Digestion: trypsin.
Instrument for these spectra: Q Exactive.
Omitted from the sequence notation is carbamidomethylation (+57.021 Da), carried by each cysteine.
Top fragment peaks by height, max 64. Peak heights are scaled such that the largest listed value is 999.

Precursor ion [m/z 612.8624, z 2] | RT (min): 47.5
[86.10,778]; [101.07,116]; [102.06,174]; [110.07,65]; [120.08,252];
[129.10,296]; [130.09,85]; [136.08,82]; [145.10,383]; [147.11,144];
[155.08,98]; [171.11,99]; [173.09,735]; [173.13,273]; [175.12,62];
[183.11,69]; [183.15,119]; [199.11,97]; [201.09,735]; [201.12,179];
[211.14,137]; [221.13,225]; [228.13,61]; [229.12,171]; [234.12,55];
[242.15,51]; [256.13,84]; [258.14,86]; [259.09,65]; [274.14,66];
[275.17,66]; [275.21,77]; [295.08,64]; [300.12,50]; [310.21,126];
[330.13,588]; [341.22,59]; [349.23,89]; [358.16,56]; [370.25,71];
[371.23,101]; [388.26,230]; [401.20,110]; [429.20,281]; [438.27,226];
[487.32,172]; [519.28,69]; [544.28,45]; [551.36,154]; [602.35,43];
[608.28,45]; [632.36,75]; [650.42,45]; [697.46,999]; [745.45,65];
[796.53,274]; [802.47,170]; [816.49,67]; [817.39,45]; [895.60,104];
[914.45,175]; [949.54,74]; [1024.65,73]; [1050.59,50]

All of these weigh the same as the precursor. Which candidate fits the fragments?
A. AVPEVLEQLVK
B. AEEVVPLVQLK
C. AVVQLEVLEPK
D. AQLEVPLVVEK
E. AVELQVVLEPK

B, sequence AEEVVPLVQLK. b and y ions that find a matching peak: 3 for A, 11 for B, 2 for C, 1 for D and 2 for E.

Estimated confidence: secure
Peak labels: 86.10 (imm L/I), 101.07 (imm Q), 102.06 (imm E), 129.10 (y1-H2O), 130.09 (y1-NH3), 147.11 (y1), 173.09 (a2), 183.15 (int. PL-CO), 201.09 (b2), 201.12 (int. EV-CO), 211.14 (int. PL), 228.13 (int. VQ), 229.12 (int. EV), 242.15 (int. QL), 259.09 (int. EE), 310.21 (int. VPL), 330.13 (b3), 341.22 (int. LVQ), 349.23 (y6^2), 358.16 (int. EEV), 370.25 (y3-H2O), 371.23 (y3-NH3), 388.26 (y3), 401.20 (a4), 429.20 (b4), 438.27 (int. PLVQ), 487.32 (y4), 551.36 (int. PLVQL), 697.46 (y6), 796.53 (y7), 895.60 (y8), 1024.65 (y9)